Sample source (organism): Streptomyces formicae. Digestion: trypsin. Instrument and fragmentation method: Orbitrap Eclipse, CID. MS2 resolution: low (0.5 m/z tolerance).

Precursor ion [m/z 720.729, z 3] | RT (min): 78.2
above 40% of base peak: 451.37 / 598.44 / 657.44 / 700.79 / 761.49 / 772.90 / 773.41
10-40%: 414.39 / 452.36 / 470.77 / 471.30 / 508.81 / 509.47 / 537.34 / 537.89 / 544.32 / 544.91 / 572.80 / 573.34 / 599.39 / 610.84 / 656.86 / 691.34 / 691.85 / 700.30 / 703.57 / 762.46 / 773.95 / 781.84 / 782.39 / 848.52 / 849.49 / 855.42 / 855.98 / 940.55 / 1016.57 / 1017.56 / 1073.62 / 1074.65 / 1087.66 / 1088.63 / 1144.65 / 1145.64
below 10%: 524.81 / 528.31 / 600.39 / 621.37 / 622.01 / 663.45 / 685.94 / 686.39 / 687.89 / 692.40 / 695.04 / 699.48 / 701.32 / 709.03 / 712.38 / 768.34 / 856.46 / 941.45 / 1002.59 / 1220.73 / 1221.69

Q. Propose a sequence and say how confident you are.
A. (tmtpro)-HQEQLFGPASYFK(tmtpro)
Probability correct: 99%
Close rivals: none found

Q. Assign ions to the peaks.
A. 451.37 y1; 598.44 y2; 761.49 y3; 848.52 y4; 1016.57 y6; 508.81 y6^2; 1073.62 y7; 537.34 y7^2; 1220.73 y8; 610.84 y8^2; 699.48 b3; 940.55 b5; 470.77 b5^2; 1087.66 b6; 544.32 b6^2; 1144.65 b7; 572.80 b7^2; 621.37 b8^2; 656.86 b9^2; 700.79 b10^2; 781.84 b11^2; 855.42 b12^2; 528.31 y7-H2O^2; 772.90 b11-H2O^2; 414.39 a1 or b4^2; 452.36 y1 13C; 599.39 y2 13C; 762.46 y3 13C; 849.49 y4 13C; 941.45 b5 13C; 1017.56 y6 13C; 1074.65 y7 13C

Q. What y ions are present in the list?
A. y1, y2, y3, y4, y6, y7 and y8.

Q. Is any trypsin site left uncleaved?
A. The peptide contains none.

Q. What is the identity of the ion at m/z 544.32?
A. The signal at m/z 544.32 corresponds to b6^2, namely the first 6 residues (HQEQLF), charge 2+.